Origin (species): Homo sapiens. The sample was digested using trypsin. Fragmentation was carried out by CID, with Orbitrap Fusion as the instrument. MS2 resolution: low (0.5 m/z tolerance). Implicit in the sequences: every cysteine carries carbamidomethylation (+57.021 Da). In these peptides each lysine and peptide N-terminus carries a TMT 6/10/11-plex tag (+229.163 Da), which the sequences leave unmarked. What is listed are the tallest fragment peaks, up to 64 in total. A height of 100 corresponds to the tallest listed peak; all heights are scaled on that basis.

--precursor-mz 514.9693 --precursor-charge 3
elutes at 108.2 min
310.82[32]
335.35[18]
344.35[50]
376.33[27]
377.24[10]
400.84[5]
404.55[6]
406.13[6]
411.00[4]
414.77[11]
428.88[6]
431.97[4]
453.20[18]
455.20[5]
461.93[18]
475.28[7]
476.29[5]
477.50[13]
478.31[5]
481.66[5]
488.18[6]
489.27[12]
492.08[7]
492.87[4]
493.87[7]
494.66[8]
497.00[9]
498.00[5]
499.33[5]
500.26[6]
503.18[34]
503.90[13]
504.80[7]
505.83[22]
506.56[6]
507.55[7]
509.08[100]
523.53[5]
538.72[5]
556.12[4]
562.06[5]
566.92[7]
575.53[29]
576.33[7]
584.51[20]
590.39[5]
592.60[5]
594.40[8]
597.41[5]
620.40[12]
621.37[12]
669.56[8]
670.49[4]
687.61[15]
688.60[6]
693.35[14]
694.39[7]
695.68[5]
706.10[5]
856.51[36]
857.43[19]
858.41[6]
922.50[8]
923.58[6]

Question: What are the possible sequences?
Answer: YGVSGYPTLK 90% or NYILM(+15.99)RMK 5%
More than one peptide fits the precursor and some of the fragments.

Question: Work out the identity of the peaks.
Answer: 344.35 is y4++ | 376.33 is y1 | 477.50 is b7++ | 489.27 is y2 | 509.08 is precursor-H2O+++ | 584.51 is b9++ | 590.39 is y3 | 687.61 is y4 | 688.60 is y4 M+1 | 693.35 is b5 | 694.39 is b5 M+1 | 856.51 is b6 | 857.43 is b6 M+1

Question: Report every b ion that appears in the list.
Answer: b5, b6, b7 and b9.

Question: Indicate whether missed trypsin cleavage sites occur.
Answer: Missed sites: 0.

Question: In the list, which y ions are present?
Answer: y1, y2, y3 and y4.